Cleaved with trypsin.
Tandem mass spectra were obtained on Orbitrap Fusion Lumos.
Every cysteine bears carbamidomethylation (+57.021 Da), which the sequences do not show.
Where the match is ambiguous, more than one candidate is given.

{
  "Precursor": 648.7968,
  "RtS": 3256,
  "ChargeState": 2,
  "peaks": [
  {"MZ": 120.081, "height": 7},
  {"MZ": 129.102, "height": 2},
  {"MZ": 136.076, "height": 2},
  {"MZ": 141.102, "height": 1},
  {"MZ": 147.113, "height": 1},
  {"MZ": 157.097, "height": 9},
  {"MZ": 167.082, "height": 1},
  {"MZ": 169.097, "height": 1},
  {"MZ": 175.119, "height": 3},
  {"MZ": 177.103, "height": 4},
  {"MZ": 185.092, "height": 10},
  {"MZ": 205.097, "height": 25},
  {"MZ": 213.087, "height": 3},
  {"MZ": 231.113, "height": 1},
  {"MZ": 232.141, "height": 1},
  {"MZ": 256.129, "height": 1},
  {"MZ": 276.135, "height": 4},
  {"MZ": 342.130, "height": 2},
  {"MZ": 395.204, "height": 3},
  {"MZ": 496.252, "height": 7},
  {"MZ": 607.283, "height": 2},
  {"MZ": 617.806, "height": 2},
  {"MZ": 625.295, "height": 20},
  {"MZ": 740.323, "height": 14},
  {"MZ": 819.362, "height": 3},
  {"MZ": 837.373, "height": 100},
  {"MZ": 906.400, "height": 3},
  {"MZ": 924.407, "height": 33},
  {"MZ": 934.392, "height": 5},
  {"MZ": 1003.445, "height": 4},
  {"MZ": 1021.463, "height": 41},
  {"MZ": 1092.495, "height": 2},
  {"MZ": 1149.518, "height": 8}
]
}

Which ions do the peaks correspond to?
120.081 imm F, 136.076 imm Y, 141.102 int(AP-CO), 157.097 int(PS-CO), 167.082 int(PS-H2O), 169.097 int(AP), 175.119 y1, 177.103 a2, 185.092 int(PS), 205.097 b2, 213.087 int(PD), 232.141 y2, 256.129 int(APS), 276.135 b3, 342.130 int(PDE), 395.204 y3, 496.252 y4, 607.283 y5-H2O, 625.295 y5, 740.323 y6, 819.362 y7-H2O, 837.373 y7, 906.400 y8-H2O, 924.407 y8, 1003.445 y9-H2O, 1021.463 y9, 1092.495 y10, 1149.518 y11

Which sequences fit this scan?
FGAPSPDETYGR - 0.99

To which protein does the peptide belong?
Rab GDP dissociation inhibitor (g.27128, A0A1B6GUM8, Cuerna arida), residues 56 to 67.

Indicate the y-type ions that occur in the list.
y1, y2, y3, y4, y5, y6, y7, y8, y9, y10 and y11.

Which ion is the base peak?
m/z 837.373, ion y7, the last 7 residues (PDETYGR), charge 1+.